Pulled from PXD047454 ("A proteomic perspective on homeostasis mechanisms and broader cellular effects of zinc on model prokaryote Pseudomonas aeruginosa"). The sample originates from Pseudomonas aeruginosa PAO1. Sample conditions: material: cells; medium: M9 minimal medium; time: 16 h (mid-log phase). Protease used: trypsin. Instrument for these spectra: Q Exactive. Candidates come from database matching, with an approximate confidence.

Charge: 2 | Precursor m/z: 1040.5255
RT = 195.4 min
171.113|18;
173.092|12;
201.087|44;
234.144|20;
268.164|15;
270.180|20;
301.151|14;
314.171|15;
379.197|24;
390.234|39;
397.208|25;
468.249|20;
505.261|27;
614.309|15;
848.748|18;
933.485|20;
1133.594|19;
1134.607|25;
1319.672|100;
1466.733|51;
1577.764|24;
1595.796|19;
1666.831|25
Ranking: {"EALTAQFGETVSELVDGVSK": "90%"}
Modifications: none | Molecular formula: C90H146N22O34 | Theoretical neutral mass: 2079.0372 Da | Error: -0.4 ppm | Share of listed intensity explained: 77% | Backbone bonds with an ion: 9 of 19 | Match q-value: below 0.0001 | Protein: guanosine-3',5'-bis(diphosphate) 3'-diphosphatase (spoT, Q9HTM0) | Protein positions: 83-102 | Taxon: Pseudomonas aeruginosa | Neutral mass: 2079.036 Da | Order not shown by the fragments: E1-A2, T4-Q6, G8-E9, T10-V11, S12-V15, G17-V18, S19-K20
Fragment assignments: y2 234.144, y4 390.234, y5 505.261, y9 933.485, y11 1133.594, y13 1319.672, y14 1466.733, b2 201.087, b3 314.171, b6 614.309, y15-NH3 1577.764, b4-H2O 397.208, b5-H2O 468.249, a2 173.092, internal TAQ 301.151, y11 iso1 1134.607